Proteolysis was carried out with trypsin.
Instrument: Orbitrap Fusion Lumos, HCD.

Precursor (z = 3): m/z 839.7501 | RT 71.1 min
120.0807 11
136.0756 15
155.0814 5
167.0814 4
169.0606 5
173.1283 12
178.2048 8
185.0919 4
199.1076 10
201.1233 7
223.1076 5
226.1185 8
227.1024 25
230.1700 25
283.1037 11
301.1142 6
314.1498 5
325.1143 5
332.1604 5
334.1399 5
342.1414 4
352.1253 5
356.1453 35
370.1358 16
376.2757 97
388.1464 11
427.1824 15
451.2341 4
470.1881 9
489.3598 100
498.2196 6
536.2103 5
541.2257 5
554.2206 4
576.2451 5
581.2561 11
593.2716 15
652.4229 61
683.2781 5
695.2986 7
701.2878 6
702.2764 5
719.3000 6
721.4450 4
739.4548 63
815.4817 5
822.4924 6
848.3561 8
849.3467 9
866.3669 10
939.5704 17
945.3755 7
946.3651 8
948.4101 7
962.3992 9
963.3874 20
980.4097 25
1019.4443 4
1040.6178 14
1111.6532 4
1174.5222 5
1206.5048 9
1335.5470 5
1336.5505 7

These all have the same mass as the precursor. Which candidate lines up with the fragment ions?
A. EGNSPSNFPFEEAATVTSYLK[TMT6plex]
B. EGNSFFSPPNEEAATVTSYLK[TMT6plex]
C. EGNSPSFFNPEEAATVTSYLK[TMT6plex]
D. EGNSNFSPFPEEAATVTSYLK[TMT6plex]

Answer: C (EGNSPSFFNPEEAATVTSYLK[TMT6plex]).

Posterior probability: 99%
Peak assignments:
120.0807,F immonium
136.0756,Y immonium
167.0814,internal-SP-H2O
169.0606,b2-H2O
173.1283,internal-TV-CO
185.0919,internal-SP
199.1076,internal-PE-CO
201.1233,internal-TV
227.1024,internal-PE
230.1700,cleaved tag
283.1037,b3-H2O
301.1142,b3
314.1498,internal-PSF-H2O
332.1604,internal-PSF
356.1453,internal-PEE
370.1358,b4-H2O
376.2757,y1
388.1464,b4
427.1824,internal-PEEA
470.1881,internal-NPEE
489.3598,y2
498.2196,internal-PEEAA
554.2206,b6-H2O
593.2716,internal-PSFFN
652.4229,y3
701.2878,b7-H2O
702.2764,b7-NH3
719.3000,b7
721.4450,y4-H2O
739.4548,y4
822.4924,y5-H2O
848.3561,b8-H2O
849.3467,b8-NH3
866.3669,b8
939.5704,y6
962.3992,b9-H2O
963.3874,b9-NH3
980.4097,b9
1040.6178,y7
1111.6532,y8
1206.5048,b11
1335.5470,b12
1336.5505,b12 M+1